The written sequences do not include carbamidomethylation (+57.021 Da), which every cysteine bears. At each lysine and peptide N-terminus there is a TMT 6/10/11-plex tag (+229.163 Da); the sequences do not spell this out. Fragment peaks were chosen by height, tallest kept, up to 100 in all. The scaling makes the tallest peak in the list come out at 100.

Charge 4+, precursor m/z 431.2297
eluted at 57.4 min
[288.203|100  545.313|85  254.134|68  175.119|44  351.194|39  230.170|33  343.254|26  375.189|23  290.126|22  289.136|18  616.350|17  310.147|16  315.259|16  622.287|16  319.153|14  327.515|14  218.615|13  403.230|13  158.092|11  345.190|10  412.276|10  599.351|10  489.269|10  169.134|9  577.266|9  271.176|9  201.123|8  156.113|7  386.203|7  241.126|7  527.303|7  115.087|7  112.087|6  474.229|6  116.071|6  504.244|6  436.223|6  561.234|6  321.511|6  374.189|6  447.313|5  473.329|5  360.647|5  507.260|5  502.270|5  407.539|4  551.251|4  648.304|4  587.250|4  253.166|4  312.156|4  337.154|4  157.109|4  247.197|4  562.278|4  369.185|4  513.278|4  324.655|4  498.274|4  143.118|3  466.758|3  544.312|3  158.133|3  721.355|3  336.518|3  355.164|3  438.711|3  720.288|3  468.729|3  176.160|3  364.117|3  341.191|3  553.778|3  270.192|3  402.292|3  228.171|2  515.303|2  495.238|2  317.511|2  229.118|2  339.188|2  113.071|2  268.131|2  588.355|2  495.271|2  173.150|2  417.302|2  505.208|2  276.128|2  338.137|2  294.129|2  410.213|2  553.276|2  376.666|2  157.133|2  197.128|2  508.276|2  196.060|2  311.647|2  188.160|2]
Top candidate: ISDAVAALDPVDLR + a calcium ion in place of two protons (+37.947 Da) (site open) [90%]
From protein: Myomesin 2 (Myom2, Q14BI5) | Protein positions: 471-484 | Protein's organism: Mus musculus | Observed mass: 1720.890 Da
Matched peaks: 112.087 [immonium R-NH3]; 157.109 [y1-H2O]; 158.092 [y1-NH3]; 169.134 [int PV-CO]; 175.119 [y1]; 197.128 [int PV]; 201.123 [int DL-CO]; 229.118 [int DL]; 230.170 [tag ion]; 270.192 [y2-H2O]; 271.176 [y2-NH3]; 288.203 [y2]; 312.156 [int PVD]; 315.259 [a1]; 343.254 [b1]; 364.117 [int LD[+37.9469]P]; 376.666 [y6++]; 386.203 [y3-NH3]; 402.292 [a2]; 403.230 [y3]; 412.276 [b2-H2O]; 468.729 [y8++]; 495.238 [y9-H2O++]; 504.244 [y9++]; 527.303 [b3-H2O]; 545.313 [b3]; 553.778 [y10++]; 588.355 [a4]; 599.351 [y5]; 616.350 [b4]

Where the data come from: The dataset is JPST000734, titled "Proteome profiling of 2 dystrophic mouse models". Sample species: Mus musculus. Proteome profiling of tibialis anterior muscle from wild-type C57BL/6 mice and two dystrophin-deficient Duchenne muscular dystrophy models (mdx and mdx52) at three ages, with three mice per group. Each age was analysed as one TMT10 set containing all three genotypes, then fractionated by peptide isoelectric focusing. Recorded for this sample: strain: C57BL/6 background; material: tibialis anterior muscle; health: mixed: healthy and Duchenne muscular dystrophy models; multiplexed genotypes: wild type, mdx, mdx52 (3 mice each); fraction: IEF fraction 08. Proteins were cut into peptides with trypsin. Data were collected with HCD fragmentation on Q Exactive.